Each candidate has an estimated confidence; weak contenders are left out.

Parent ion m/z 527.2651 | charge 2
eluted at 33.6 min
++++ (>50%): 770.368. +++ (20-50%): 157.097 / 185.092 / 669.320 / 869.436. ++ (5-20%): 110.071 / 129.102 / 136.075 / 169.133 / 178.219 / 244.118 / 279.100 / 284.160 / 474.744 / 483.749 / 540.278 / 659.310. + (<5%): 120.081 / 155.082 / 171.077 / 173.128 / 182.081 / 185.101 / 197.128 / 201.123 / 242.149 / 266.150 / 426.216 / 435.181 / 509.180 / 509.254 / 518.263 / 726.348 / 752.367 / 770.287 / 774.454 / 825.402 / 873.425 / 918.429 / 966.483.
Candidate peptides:
  SPVTETRTY 99%
Mods: none
Chemical formula: C45H72N12O17
Calculated mass: 1052.5138 Da
Precursor mass error: +1.7 ppm
Explained intensity: 75%
Cleavages seen: 6 of 8
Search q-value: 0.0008
From protein: Protein associated with UVRAG as autophagy enhancer (RUBCNL, Q9H714)
Ions assigned:
182.081  y1
540.278  y4
669.320  y5
770.368  y6
869.436  y7
966.483  y8
483.749  y8^2+
185.092  b2
284.160  b3
426.216  y7-H2O^2+
474.744  y8-H2O^2+
266.150  b3-H2O
157.097  a2
518.263  precursor-H2O^2+
169.133  int. PV-CO
173.128  int. VT-CO
197.128  int. PV
201.123  int. VT
136.075  imm(Y)

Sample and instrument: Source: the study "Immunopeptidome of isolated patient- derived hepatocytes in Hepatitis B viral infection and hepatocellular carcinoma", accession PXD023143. Sample: Homo sapiens. The sample: extract: HLA-I bound peptides (immunoprecipitation). Prep note: protease digestion skipped. These are HCD spectra acquired on Orbitrap Fusion Lumos.